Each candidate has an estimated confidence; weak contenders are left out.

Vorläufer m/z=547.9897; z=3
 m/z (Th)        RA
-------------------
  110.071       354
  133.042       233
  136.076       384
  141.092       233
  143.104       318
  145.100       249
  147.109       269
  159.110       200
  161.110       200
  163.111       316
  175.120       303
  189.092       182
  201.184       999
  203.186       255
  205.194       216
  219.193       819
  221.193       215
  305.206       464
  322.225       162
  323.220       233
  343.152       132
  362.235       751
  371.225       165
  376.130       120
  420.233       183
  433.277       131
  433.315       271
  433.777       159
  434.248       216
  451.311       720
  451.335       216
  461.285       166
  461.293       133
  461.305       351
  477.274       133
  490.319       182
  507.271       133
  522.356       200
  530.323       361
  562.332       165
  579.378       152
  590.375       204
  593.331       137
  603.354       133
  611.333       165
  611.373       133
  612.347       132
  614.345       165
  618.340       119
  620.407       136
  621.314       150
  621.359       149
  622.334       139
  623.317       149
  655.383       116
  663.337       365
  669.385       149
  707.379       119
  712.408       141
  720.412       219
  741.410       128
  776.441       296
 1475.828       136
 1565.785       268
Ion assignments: immonium Y = 136.076, y1 = 175.120, tag ion = 305.206, y3-NH3 = 420.233, b2++ = 433.777, b3++ = 490.319, b4-NH3++ = 530.323, b5++ = 603.354, y5 = 663.337, y6 = 776.441
Matches: {"[+304.2054]-K[+304.2054]ELPEYVR": "very strong, 99%"}
PTMs: an iTRAQ 8-plex tag on the N-terminus and an iTRAQ 8-plex tag on K1 | Explained intensity: 18% | Bond coverage: 4 of 7 | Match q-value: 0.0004 | Protein match: Lectin (Ahy_B09g098987, A0A444XSL0) | Location: 223-230 | Organism: Arachis hypogaea | Stretches of unproven order: K1-E2, P4-E5, Y6-V7

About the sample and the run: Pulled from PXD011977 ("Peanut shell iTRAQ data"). Species: Arachis hypogaea. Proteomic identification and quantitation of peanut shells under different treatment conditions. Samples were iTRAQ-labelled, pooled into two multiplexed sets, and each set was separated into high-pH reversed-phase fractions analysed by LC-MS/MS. Enzymatic digestion was performed using trypsin. Note that the instrument was TripleTOF 5600.